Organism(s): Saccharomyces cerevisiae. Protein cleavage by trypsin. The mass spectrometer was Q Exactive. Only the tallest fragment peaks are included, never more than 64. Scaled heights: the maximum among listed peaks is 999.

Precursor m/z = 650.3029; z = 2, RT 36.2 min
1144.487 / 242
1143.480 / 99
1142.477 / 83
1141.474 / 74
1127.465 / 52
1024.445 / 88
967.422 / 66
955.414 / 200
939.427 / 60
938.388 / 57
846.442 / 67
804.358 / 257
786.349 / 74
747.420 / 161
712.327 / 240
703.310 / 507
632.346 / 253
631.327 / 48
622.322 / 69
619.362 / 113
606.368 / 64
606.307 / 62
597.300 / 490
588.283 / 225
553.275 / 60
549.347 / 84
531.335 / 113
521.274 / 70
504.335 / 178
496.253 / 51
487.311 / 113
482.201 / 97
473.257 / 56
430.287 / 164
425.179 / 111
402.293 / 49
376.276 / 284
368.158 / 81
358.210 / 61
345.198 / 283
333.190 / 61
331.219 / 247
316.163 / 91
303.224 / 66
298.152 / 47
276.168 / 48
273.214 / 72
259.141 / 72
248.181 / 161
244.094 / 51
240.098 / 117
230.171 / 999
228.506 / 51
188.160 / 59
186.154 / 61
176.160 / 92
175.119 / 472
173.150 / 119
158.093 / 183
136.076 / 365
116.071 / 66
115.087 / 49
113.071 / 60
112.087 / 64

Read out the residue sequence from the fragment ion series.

Precursor m/z = 650.3029, charge = 2+, neutral mass = 1298.591 Da.

Beginning at water plus a proton (19.018), read the y ions from the C-terminus:
y1 175.119: +156.101 = R
y2 276.168: +101.049 = T
y3 333.190: +57.022 = G
y4 496.253: +163.063 = Y
y5 597.300: +101.047 = T
y6 712.327: +115.027 = D
y8 955.414: +243.087 = a gap consistent with D + Q, or E + N, or G + W
Between the last y ion and the whole peptide (MH+): 344.18 = D with the terminal +229.16

b series read N-terminus first; origin at a proton (1.007):
b1 345.198: +344.191 = D with the terminal +229.16
b2 473.257: +128.059 = Q
b3 588.283: +115.026 = D
b4 703.310: +115.027 = D
b5 804.358: +101.048 = T
b6 967.422: +163.064 = Y
b7 1024.445: +57.023 = G
The last b ion falls 257.14 short of MH+ minus water, which corresponds to a gap consistent with R + T

[TMT6plex]-DQDDTYGTR, calculated mass 1298.594 Da, is the peptide that was matched.

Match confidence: near certain
Peaks accounted for: 230.171: tag ion; 703.310: b4; 597.300: y5; 175.119: y1; 136.076: Imm-Y; 345.198: b1; 804.358: b5; 712.327: y6; 588.283: b3; 955.414: y8; 158.093: y1-NH3; 316.163: y3-NH3; 1024.445: b7; 786.349: b5-H2O; 259.141: y2-NH3; 967.422: b6; 112.087: Imm-R-NH3; 333.190: y3; 939.427: a6; 938.388: y8-NH3; 473.257: b2; 244.094: QD internal; 496.253: y4; 276.168: y2